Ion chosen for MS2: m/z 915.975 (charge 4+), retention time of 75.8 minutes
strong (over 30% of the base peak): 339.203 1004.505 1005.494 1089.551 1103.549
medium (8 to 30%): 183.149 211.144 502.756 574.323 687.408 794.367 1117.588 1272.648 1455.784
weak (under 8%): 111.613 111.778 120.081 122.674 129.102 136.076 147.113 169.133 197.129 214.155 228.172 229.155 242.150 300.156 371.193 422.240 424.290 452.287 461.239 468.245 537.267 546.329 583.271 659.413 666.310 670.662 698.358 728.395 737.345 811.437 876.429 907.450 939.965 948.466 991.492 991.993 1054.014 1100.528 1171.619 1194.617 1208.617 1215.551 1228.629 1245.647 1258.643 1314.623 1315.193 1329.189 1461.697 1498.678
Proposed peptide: MGADFFRGVSMIADRLGANPVPIQIPIGAEDQFK [probable]
Intensity explained: 77%
Neutral mass: 3659.871 Da
Assignments:
| m/z | ion |
|---|---|
| 147.113 | y1 +K |
| 422.240 | y3 +QF |
| 537.267 | y4 +D |
| 666.310 | y5 +E |
| 737.345 | y6 +A |
| 794.367 | y7 +G |
| 907.450 | y8 +I |
| 1004.505 | y9 +P |
| 502.756 | y9 2+ |
| 1117.588 | y10 +I |
| 1245.647 | y11 +Q |
| 1455.784 | y13 +PI |
| 728.395 | y13 2+ |
| 1498.678 | b14 |
| 948.466 | b18 2+ |
| 1005.494 | b19 2+ +N |
| 670.662 | b19 3+ |
| 1054.014 | b20 2+ +P |
| 1103.549 | b21 2+ +V |
| 1208.617 | b23 2+ +PI |
| 1272.648 | b24 2+ +Q |
| 1329.189 | b25 2+ +I |
| 129.102 | y1-H2O |
| 1228.629 | y11-NH3 |
| 169.133 | PV-CO internal |
| 183.149 | PI-CO internal |
| 197.129 | PV internal |
| 211.144 | PI internal |
| 214.155 | IQ-CO internal |
| 242.150 | IQ internal |
| 300.156 | IAD internal |
| 339.203 | PIQ internal |
| 371.193 | IGAE internal |
| 452.287 | PIQI internal |
| 468.245 | PIGAE internal |
| 583.271 | PIGAED internal |
| 120.081 | immonium F |

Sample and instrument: Peptides were generated by digestion with trypsin. The spectra come from Orbitrap Exploris 480, and fragmentation was by HCD.